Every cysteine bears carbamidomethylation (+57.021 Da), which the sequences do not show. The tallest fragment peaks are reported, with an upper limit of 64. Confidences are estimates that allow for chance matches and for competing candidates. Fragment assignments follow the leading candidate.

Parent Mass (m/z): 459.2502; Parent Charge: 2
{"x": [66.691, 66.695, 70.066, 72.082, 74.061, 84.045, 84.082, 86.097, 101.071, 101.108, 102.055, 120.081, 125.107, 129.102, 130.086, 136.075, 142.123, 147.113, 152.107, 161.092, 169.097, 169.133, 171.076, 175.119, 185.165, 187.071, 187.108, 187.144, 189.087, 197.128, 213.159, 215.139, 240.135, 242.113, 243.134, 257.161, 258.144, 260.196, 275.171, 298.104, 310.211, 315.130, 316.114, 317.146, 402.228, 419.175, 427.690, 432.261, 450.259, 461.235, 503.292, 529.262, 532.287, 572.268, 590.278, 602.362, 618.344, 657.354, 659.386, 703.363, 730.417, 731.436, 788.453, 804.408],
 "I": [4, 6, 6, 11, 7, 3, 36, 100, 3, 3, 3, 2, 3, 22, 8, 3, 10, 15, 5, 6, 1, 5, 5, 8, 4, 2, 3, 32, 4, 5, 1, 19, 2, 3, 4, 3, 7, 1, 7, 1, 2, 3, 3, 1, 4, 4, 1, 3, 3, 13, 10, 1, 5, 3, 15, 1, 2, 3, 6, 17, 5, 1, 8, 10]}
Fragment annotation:
* 147.113 = y1
* 275.171 = y2
* 461.235 = y4
* 590.278 = y5
* 703.363 = y6
* 804.408 = y7
* 215.139 = b2
* 129.102 = y1-H2O
* 130.086 = y1-NH3
* 257.161 = y2-H2O
* 258.144 = y2-NH3
* 572.268 = y5-H2O
* 197.128 = b2-H2O
* 310.211 = b3-H2O
* 187.144 = a2
* 187.071 = internal-EG
* 243.134 = internal-IE
* 298.104 = internal-EGE-H2O
* 315.130 = internal-GEQ
* 316.114 = internal-EGE
* 74.061 = immonium T
* 84.045 = immonium E-H2O
* 84.082 = immonium K-NH3
* 86.097 = immonium L/I
* 101.071 = immonium Q
* 101.108 = immonium K
* 102.055 = immonium E
Best candidate: LTIEGEQK (almost certain)
Molecular formula: C39H68N10O15
Calculated monoisotopic mass: 916.4866 Da
Backbone bonds with an ion: 6 of 7
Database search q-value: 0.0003
From protein: DUF4382 domain-containing protein (MXAN_3691, Q1D645)
Protein positions: 204-211
Taxon: Myxococcus xanthus
Neutral mass: 916.486 Da

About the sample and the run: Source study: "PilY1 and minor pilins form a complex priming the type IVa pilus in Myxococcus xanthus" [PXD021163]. Taxonomy: Myxococcus xanthus DK 1622. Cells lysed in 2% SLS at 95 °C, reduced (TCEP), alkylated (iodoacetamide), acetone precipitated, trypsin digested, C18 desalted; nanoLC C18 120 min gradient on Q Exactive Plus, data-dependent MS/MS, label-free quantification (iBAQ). Conditions of this sample: strain: DK1622 derivative. Proteolysis was carried out with trypsin.